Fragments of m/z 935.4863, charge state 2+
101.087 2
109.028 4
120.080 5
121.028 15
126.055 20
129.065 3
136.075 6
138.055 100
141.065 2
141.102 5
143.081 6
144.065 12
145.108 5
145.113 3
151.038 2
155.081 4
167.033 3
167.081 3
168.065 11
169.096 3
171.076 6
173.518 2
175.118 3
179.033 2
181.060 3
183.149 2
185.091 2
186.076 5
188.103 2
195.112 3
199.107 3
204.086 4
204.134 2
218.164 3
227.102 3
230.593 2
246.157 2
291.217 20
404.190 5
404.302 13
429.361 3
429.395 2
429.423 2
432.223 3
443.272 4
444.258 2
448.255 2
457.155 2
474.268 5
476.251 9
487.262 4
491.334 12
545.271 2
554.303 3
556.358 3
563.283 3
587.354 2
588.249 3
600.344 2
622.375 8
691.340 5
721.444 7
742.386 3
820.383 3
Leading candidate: [iTRAQ4plex]-TTESQEETVVMSLK[iTRAQ4plex]
Chance of being right: 99%
PTMs: an iTRAQ 4-plex tag on the N-terminus and an iTRAQ 4-plex tag on K14; Elemental formula: C73[13C]6H136N18[15N]2O29S; Intensity explained: 23%; Backbone bonds with an ion: 10 of 13; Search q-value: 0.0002; Protein: Caldesmon (CALD1, Q05682); Organism: Homo sapiens; Order taken from the database: T2-E3, E7-V9
Peak annotations: 218.164 a1, 246.157 b1, 291.217 y1, 404.302 y2, 448.255 a3, 476.251 b3, 491.334 y3, 545.271 b4-H2O, 563.283 b4, 622.375 y4, 691.340 b5, 721.444 y5, 820.383 b6

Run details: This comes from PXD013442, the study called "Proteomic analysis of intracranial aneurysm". The biological material was derived from Homo sapiens. Recorded for this sample: material: brain vessel tissue; groups in itraq mix: control and three intracranial aneurysm subgroups (pooled). Proteolysis was carried out with trypsin. Instrument: LTQ Orbitrap (fragmentation by HCD).